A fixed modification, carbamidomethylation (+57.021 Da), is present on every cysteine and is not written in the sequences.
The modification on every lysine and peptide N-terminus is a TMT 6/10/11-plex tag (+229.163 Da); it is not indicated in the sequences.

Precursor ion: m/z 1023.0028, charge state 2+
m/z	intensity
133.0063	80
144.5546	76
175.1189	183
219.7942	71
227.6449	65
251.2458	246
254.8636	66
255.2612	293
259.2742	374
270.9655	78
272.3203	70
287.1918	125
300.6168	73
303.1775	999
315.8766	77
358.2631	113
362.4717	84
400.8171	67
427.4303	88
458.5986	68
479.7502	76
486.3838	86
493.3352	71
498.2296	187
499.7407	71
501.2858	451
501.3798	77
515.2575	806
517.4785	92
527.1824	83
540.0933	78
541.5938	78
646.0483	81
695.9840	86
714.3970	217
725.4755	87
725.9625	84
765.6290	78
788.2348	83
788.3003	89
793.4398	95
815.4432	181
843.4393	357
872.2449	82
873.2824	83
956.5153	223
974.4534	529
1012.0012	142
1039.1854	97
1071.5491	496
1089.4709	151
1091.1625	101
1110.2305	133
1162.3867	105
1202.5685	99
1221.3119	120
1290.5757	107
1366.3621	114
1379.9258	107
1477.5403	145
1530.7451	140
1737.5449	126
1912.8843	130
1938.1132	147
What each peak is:
  175.1189 y1 +R
  303.1775 y2 +Q
  515.2575 y4 +PD
  974.4534 y9
  1089.4709 y10 +N[Deamidated]
  1202.5685 y11 +L
  287.1918 b1 +G
  501.2858 b3 +VD
  714.3970 b5 +VN
  843.4393 b6 +E
  956.5153 b7 +L
  1071.5491 b8 +N[Deamidated]
  1530.7451 b13
  498.2296 y4-NH3
  358.2631 a2
  815.4432 a6
Peptide candidates:
1. GVDVNELN[Deamidated]GISSDPDQR (99%)
Modified residues: deamidation on N8
Mass error: -0.1 ppm
Intensity explained: 51%
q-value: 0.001
Species: Mytilus galloprovincialis
Precursor neutral mass: 2043.991 Da
Stretches of unproven order: V2-D3, V4-N5, G9-D13, P14-D15

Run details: The sample comes from Mytilus galloprovincialis. The sample: run type: fraction series; material: gills; mixed conditions: control, solvent control (acetone) and TDCPP 10 µg/L at 7 and 28 days; extract: high pH reversed-phase peptide fraction; fraction: fraction 1. Protein cleavage by trypsin. Run on LTQ Orbitrap Elite.